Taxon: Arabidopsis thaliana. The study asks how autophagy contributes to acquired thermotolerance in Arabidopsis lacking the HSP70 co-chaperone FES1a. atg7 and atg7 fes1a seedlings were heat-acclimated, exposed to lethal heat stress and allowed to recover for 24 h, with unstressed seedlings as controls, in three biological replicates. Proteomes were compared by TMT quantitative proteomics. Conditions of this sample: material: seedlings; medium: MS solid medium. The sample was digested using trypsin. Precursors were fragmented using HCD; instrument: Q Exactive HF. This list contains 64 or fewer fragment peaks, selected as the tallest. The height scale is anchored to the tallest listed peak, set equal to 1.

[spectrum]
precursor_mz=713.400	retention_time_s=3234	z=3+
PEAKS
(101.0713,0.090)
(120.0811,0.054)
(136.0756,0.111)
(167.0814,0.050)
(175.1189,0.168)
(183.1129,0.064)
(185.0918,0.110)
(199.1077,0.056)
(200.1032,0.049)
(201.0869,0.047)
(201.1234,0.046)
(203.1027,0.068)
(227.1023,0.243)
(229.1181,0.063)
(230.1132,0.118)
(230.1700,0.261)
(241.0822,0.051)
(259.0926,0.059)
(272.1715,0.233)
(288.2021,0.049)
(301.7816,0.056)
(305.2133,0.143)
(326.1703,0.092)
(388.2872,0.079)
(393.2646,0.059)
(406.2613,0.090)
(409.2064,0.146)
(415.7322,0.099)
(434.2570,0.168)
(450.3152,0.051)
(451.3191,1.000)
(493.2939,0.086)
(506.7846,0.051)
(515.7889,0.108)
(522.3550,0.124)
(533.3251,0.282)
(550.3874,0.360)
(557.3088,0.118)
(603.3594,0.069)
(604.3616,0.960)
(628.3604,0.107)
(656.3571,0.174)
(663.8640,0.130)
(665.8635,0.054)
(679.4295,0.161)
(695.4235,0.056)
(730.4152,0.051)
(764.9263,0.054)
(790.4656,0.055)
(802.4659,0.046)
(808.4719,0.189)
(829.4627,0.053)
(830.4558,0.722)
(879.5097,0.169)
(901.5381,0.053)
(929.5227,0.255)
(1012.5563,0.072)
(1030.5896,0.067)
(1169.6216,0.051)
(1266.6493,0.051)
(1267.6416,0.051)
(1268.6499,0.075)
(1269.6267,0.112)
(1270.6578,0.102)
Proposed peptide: [+304.2071]-EVAPEVTTQAEEVK[+304.2071] (99%)
PTMs: a TMTpro tag on the N-terminus and a TMTpro tag on K14 | Molecular formula: C81[13C]14H158N18[15N]4O32 | Monoisotopic mass: 2137.1764 Da | Share of listed intensity explained: 64% | Measured neutral mass: 2137.178 Da | Residues whose order the peaks leave open: P4-E5, T7-Q9
Fragment assignments: {"immonium Q": 101.0713, "internal VT-H2O": 183.1129, "internal TT-H2O": 185.0918, "internal PE-CO": 199.1077, "internal QA": 200.1032, "internal AE": 201.0869, "internal VT": 201.1234, "internal TT": 203.1027, "internal PE": 227.1023, "internal EV": 229.1181, "internal TQ": 230.1132, "internal EE-H2O": 241.0822, "internal EE": 259.0926, "cleaved tag": 305.2133, "internal PEV": 326.1703, "a1": 406.2613, "b1": 434.2570, "y1": 451.3191, "b2": 533.3251, "y2": 550.3874, "b3": 604.3616, "y3": 679.4295, "y4-H2O": 790.4656, "a5": 802.4659, "y4": 808.4719, "b5": 830.4558, "y5": 879.5097, "b6": 929.5227, "b7-H2O": 1012.5563}